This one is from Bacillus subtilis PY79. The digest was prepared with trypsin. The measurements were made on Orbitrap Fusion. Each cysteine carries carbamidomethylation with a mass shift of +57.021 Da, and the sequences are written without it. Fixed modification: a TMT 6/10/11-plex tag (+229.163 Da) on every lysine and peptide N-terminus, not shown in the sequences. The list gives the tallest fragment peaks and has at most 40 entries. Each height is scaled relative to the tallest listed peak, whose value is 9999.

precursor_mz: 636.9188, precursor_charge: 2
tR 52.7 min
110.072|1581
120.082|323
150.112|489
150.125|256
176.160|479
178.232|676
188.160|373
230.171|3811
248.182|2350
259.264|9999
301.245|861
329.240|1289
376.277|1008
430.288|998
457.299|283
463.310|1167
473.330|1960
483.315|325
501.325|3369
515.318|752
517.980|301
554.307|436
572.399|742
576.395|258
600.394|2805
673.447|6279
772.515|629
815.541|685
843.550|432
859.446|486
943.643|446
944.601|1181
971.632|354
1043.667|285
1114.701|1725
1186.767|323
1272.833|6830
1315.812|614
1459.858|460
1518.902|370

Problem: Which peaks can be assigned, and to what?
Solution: 376.277 = y1 +K, 463.310 = y2 +S, 576.395 = y3 +L, 673.447 = y4 +P, 772.515 = y5 +V, 843.550 = y6 +A, 944.601 = y7 +T, 329.240 = b1 +V, 430.288 = b2 +T, 501.325 = b3 +A, 600.394 = b4 +V, 483.315 = b3-H2O, 301.245 = a1, 473.330 = a3, 572.399 = a4, 1272.833 = parent, 230.171 = whole tag

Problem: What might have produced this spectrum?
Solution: VTAVPLSK 99%
Likely also present: LKDGVLTESGSHSFAPGAGPR/4 at m/z 636.10, with 554.307 = y6, 815.541 = b3, 859.446 = y9, 971.632 = b5